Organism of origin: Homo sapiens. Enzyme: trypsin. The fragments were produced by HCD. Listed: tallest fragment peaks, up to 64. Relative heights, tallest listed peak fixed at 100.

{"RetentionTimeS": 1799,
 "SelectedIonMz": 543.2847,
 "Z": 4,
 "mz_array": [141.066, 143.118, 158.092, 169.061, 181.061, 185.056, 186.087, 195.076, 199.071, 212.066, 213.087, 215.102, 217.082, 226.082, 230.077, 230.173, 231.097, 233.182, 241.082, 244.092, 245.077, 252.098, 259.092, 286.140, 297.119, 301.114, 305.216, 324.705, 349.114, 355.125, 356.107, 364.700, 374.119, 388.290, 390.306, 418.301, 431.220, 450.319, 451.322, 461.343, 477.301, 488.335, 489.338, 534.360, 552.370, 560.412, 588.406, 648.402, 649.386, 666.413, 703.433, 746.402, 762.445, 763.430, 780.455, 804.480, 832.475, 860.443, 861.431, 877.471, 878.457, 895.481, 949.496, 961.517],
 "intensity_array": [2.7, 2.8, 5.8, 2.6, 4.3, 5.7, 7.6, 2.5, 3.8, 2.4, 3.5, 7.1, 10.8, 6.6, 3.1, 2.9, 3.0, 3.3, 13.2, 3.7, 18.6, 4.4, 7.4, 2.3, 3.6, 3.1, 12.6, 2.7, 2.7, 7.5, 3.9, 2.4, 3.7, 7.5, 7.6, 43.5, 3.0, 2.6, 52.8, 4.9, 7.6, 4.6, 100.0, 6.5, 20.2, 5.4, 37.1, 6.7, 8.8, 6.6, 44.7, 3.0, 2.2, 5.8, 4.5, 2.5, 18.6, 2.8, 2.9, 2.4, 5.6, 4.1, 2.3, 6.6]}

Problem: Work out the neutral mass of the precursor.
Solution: 2169.110 Da [(m/z − 1.00728) × 4].

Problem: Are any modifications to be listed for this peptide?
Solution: Yes; a TMTpro tag on the N-terminus and a TMTpro tag on K14.

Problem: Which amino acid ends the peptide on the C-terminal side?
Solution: Lysine, K.

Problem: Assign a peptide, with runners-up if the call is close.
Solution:
- [TMTpro]-LAVDEEENADNNTK[TMTpro] - 0.99

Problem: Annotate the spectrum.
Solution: int. NA-CO (158.092), int. NA (186.087), int. VD (215.102), int. DE-CO (217.082), int. EN-H2O (226.082), int. DN (230.077), int. EE-CO (231.097), int. EE-H2O (241.082), int. EN (244.092), int. DE (245.077), int. EE (259.092), int. AVD (286.140), int. NAD (301.114), whole tag (305.216), y3-H2O(2+) (324.705), int. DEE-H2O (356.107), int. DEE (374.119), a1 (390.306), b1 (418.301), y1 (451.322), a2 (461.343), b2 (489.338), y2-H2O (534.360), y2 (552.370), a3 (560.412), b3 (588.406), y3-H2O (648.402), y3-NH3 (649.386), y3 (666.413), b4 (703.433), y4-H2O (762.445), y4-NH3 (763.430), y4 (780.455), a5 (804.480), b5 (832.475), y5-H2O (877.471), y5-NH3 (878.457), y5 (895.481), y6-NH3 (949.496), b6 (961.517)

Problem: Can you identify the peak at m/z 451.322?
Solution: The ion y1 accounts for m/z 451.322: the last residue (K), charge 1+.